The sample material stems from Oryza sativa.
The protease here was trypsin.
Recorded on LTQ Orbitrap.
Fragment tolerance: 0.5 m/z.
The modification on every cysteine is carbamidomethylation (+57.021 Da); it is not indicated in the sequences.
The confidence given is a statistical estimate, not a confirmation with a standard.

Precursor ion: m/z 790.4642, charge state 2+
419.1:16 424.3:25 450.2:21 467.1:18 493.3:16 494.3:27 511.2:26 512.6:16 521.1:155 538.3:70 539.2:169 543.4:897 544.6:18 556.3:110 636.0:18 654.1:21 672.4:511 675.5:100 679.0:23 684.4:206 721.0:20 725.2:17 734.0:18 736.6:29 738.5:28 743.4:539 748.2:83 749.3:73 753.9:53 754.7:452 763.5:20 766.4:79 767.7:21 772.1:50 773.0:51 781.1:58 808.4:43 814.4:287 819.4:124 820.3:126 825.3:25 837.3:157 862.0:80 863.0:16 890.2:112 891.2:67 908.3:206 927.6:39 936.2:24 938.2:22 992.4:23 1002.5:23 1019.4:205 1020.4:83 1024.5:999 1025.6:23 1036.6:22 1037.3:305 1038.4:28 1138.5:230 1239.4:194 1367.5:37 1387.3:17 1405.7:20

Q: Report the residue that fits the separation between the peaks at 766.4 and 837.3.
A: The residue mass of alanine (A) is 71.0, which matches the gap of 70.9.

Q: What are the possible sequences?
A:
#1 LVGATNPLAAEPGTIR 99%

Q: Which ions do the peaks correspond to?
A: 424.3 -> b5-18 | 538.3 -> b6-18 | 539.2 -> b6-17 | 543.4 -> y5 | 544.6 -> y5 isotope | 556.3 -> b6 | 654.1 -> y6-18 | 672.4 -> y6 | 675.5 -> y14-18^2+ | 684.4 -> y14^2+ | 743.4 -> y7 | 748.2 -> b8-18 | 766.4 -> b8 | 814.4 -> y8 | 819.4 -> b9-18 | 820.3 -> b9-17 | 837.3 -> b9 | 908.3 -> b10 | 1019.4 -> b11-18 | 1024.5 -> y10 | 1025.6 -> y10 isotope | 1037.3 -> b11 | 1038.4 -> b11 isotope | 1138.5 -> y11 | 1239.4 -> y12 | 1367.5 -> y14 | 1405.7 -> b15

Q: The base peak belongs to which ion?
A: Assignment for m/z 1024.5: y10, i.e. the last 10 residues (PLAAEPGTIR), charge 1+.

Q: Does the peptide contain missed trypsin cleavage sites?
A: Missed cleavages: none.